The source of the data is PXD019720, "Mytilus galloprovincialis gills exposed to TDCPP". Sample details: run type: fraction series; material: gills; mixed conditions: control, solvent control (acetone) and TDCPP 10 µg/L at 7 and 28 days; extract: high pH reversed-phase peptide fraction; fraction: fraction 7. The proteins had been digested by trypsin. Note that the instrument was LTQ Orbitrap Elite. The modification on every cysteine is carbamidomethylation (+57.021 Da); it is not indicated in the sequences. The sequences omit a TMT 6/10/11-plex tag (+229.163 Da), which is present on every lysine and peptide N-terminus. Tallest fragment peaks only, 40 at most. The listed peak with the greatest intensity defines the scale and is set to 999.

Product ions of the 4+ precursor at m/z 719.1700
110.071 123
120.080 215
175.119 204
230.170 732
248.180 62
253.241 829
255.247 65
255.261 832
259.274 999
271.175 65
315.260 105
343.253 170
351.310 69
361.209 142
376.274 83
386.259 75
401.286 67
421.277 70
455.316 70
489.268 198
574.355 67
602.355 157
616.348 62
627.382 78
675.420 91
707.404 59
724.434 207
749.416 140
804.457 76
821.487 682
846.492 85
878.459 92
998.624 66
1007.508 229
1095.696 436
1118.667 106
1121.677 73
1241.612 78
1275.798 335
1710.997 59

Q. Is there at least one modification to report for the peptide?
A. None to report.

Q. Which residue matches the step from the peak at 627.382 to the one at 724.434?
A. The gap equals 97.052 and corresponds to proline (P), which has a residue mass of 97.053.

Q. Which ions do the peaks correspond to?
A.
| m/z | ion |
|---|---|
| 175.119 | y1 +R |
| 401.286 | y3 +II |
| 627.382 | y5 +PE |
| 724.434 | y6 +P |
| 821.487 | y7 +P |
| 1275.798 | y9 +PK |
| 361.209 | b1 +M |
| 489.268 | b2 +Q |
| 602.355 | b3 +L |
| 749.416 | b4 +F |
| 878.459 | b5 +E |
| 1007.508 | b6 +E |
| 1241.612 | b8 +FS |
| 271.175 | y2-NH3 |
| 707.404 | y6-NH3 |
| 804.457 | y7-NH3 |
| 574.355 | a3 |
| 120.080 | F immonium |
| 230.170 | tag ion |

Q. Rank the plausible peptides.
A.
* MQLFEEFSKPKPPPEIIR	99%

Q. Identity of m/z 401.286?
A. The m/z 401.286 peak is y3, meaning the last 3 residues (IIR), charge 1+.

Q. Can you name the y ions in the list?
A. y1, y3, y5, y6, y7 and y9.

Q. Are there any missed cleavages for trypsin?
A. None were missed.